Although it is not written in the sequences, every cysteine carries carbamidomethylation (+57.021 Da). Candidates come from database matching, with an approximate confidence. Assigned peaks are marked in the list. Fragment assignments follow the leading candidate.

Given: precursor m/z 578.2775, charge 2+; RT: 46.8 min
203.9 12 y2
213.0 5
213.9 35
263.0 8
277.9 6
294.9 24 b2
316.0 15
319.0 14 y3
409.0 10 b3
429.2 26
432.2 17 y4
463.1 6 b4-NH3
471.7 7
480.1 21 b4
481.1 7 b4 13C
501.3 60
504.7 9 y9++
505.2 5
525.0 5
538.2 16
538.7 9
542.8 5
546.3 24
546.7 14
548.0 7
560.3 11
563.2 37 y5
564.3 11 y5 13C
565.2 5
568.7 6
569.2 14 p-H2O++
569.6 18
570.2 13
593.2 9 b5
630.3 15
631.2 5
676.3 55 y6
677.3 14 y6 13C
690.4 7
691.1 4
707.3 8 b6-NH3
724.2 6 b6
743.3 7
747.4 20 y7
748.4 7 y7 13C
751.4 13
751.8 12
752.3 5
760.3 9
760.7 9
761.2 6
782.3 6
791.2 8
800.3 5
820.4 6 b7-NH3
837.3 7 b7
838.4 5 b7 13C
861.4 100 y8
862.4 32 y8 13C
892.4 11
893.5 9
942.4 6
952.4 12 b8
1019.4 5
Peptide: FM(+15.99)NAIMLDGK (secure)
Elemental formula: C50H82N12O15S2; Calculated monoisotopic mass: 1154.5464 Da; Mass error: -5.1 ppm; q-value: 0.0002; Precursor neutral mass: 1154.540 Da

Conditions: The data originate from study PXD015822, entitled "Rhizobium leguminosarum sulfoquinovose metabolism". Organism of origin: Rhizobium cf. leguminosarum. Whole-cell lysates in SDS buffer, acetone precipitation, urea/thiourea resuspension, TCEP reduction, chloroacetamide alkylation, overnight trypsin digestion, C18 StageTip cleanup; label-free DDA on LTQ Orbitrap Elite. The sample: material: whole cell lysate; treatment: sulfoquinovose. The protein sample was treated with trypsin for digestion. Measured on LTQ Orbitrap Elite (CID). MS2 resolution: low (0.5 m/z tolerance).